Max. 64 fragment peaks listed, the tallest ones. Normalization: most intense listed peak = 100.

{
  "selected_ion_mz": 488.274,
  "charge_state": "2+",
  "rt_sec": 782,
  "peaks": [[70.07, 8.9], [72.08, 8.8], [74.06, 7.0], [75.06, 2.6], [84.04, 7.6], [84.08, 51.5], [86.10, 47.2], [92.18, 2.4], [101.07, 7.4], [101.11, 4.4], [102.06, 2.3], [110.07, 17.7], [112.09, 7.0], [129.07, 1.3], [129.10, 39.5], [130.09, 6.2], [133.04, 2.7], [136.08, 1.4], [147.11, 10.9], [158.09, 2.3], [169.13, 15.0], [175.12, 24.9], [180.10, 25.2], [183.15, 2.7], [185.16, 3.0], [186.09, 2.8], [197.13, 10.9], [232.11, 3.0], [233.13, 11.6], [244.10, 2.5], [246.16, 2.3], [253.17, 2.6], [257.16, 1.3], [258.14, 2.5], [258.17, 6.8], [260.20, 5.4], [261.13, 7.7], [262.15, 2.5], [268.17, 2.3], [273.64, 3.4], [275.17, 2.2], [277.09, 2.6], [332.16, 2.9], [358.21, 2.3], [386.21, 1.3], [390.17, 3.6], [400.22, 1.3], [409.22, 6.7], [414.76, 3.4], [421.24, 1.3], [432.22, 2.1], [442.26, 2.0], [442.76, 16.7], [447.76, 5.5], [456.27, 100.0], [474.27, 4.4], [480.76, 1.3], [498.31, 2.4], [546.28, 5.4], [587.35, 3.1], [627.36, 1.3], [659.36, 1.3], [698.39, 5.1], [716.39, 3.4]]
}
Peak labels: 175.12 = y1 +R | 258.17 = y4²⁺ +AIR | 358.21 = y6²⁺ +AE | 414.76 = y7²⁺ +L | 261.13 = b2 +M[Oxidation]L | 332.16 = b3 +A | 158.09 = y1-NH3 | 498.31 = y4-NH3 | 627.36 = y5-NH3 | 698.39 = y6-NH3 | 197.13 = b2-CH4SO | 268.17 = b3-CH4SO | 233.13 = a2 | 456.27 = parent-CH4SO²⁺ | 84.04 = immonium E-H2O | 86.10 = immonium L/I | 102.06 = immonium E | 112.09 = immonium R-NH3
Peptide candidates:
#1 M[Oxidation]LAEAIRR (0.99)
Mods: oxidation on M1
Molecular formula: C40H74N14O12S
Share of listed intensity explained: 44%
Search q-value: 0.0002
Source protein: Ribose-phosphate pyrophosphokinase (prs, B6EHH1)
Position in protein: 312-319
Species: Aliivibrio salmonicida
Probably mixed in: LM[Oxidation]EIAQQK, 2+, precursor 488.76. Ions: 147.11 = y1 | 275.17 = y2 | 390.17 = b3 | 474.27 = y4 | 587.35 = y5 | 716.39 = y6

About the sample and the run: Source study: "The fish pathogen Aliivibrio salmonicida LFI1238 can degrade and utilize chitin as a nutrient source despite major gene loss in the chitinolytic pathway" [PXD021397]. The sample analysed here came from Aliivibrio salmonicida LFI1238. Conditions of this sample: strain: LFI1238; medium: minimal medium with 1% beta-chitin as sole carbon source; time: mid-exponential phase. Peptides were generated by digestion with trypsin. Instrument and fragmentation method: Q Exactive, HCD.